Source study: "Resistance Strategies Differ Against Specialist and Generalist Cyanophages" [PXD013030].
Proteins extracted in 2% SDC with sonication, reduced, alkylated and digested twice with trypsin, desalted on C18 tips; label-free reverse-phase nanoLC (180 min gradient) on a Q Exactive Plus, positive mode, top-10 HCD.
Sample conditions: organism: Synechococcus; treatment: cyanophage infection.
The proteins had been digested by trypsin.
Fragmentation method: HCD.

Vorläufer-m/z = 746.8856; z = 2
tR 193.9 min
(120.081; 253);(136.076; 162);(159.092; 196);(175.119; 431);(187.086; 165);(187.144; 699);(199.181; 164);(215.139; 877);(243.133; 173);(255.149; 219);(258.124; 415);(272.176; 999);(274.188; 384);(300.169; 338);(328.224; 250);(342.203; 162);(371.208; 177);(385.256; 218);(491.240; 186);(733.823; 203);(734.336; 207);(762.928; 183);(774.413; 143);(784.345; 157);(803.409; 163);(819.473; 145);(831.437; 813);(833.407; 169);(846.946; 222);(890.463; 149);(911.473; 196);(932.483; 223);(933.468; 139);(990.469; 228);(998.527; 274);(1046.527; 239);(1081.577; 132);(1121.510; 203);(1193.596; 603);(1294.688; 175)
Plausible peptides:
- WIFNTPYGPLER [fairly high, 90%]
Chemical formula: C72H101N17O18 | Precursor error: +3.7 ppm | Residues the ladder does not order: W1-I2, P6-E11
Ion assignments:
(120.081; 253) = imm. F;(136.076; 162) = imm. Y;(159.092; 196) = imm. W;(175.119; 431) = y1;(187.086; 165) = unknown;(187.144; 699) = unknown;(199.181; 164) = unknown;(215.139; 877) = unknown;(243.133; 173) = unknown;(255.149; 219) = unknown;(258.124; 415) = unknown;(272.176; 999) = a2;(274.188; 384) = unknown;(300.169; 338) = b2;(328.224; 250) = unknown;(342.203; 162) = unknown;(371.208; 177) = unknown;(385.256; 218) = unknown;(491.240; 186) = unknown;(733.823; 203) = unknown;(734.336; 207) = unknown;(762.928; 183) = unknown;(774.413; 143) = unknown;(784.345; 157) = unknown;(803.409; 163) = unknown;(819.473; 145) = unknown;(831.437; 813) = y7;(833.407; 169) = unknown;(846.946; 222) = unknown;(890.463; 149) = unknown;(911.473; 196) = unknown;(932.483; 223) = y8;(933.468; 139) = unknown;(990.469; 228) = unknown;(998.527; 274) = unknown;(1046.527; 239) = y9;(1081.577; 132) = unknown;(1121.510; 203) = unknown;(1193.596; 603) = y10;(1294.688; 175) = unknown